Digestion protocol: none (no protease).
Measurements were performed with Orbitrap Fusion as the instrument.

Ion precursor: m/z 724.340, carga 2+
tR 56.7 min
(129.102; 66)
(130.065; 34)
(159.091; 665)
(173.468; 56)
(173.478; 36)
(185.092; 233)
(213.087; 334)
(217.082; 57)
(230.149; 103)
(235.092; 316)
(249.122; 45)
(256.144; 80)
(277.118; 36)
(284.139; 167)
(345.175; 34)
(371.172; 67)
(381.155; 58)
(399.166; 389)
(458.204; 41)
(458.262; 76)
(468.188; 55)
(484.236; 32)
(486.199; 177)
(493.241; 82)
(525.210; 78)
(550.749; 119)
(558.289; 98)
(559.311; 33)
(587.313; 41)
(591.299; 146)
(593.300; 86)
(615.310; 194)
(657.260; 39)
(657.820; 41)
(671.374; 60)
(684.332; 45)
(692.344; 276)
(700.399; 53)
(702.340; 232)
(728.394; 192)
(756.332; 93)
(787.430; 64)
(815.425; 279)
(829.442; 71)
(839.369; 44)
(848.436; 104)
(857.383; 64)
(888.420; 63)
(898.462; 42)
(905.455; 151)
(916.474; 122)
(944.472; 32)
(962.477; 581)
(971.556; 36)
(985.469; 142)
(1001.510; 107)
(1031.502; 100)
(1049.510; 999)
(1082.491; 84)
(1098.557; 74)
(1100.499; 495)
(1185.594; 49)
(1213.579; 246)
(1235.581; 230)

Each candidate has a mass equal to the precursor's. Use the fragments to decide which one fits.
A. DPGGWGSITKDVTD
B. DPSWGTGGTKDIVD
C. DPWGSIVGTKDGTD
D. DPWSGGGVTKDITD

Option D. For the b and y ions, the match counts are 6 for A, 6 for B, 8 for C and 20 for D.

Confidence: near certain
Annotation:
- 235.092: y2
- 591.299: y5
- 692.344: y6
- 848.436: y8
- 905.455: y9
- 962.477: y10
- 1049.510: y11
- 1235.581: y12
- 213.087: b2
- 399.166: b3
- 486.199: b4
- 657.260: b7
- 756.332: b8
- 857.383: b9
- 985.469: b10
- 493.241: b10++
- 1100.499: b11
- 550.749: b11++
- 1213.579: b12
- 657.820: b13++
- 217.082: y2-H2O
- 888.420: y9-NH3
- 944.472: y10-H2O
- 1031.502: y11-H2O
- 381.155: b3-H2O
- 468.188: b4-H2O
- 525.210: b5-H2O
- 839.369: b9-H2O
- 484.236: b10-H2O++
- 1082.491: b11-H2O
- 185.092: a2
- 371.172: a3
- 458.204: a4
- 1185.594: a12
- 230.149: internal TK
- 256.144: internal PW-CO
- 284.139: internal PW
- 345.175: internal TKD
- 458.262: internal TKDI
- 159.091: imm(W)